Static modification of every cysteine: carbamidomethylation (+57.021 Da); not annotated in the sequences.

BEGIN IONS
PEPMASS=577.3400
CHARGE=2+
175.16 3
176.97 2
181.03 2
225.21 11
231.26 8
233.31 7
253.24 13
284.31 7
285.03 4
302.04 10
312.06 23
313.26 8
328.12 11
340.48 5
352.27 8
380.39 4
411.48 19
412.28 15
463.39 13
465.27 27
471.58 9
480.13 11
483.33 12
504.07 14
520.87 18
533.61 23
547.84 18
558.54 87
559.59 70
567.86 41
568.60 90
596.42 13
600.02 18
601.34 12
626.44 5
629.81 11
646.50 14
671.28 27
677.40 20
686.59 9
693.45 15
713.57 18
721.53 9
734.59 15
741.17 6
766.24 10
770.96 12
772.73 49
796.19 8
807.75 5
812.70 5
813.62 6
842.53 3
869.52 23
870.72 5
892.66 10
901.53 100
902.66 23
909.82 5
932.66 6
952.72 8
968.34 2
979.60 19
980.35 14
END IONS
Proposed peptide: [Delta:H(2)C(2)]-LLETLFVHR, 0.55; alternatively other, 0.45
Measured neutral mass: 1152.665 Da
Annotation:
y1 175.16
y2 312.06
y3 411.48
y4 558.54
y5 671.28
y6 772.73
y7 901.53
b2 253.24
b4 483.33
b5 596.42
b7 842.53
b8 979.60
b4-H2O 465.27
a2 225.21
p-H2O(2+) 568.60
y7 M+1 902.66

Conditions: The sample derives from Homo sapiens. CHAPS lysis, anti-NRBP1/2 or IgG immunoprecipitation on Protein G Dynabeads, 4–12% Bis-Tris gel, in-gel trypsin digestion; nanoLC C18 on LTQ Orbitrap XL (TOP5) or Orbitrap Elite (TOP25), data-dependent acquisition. Recorded for this sample: strain: MCF-7; material: cells; extract: immunoprecipitate, in-gel trypsin digest. Proteolysis: trypsin. The fragment scans are low resolution (about ±0.5 m/z).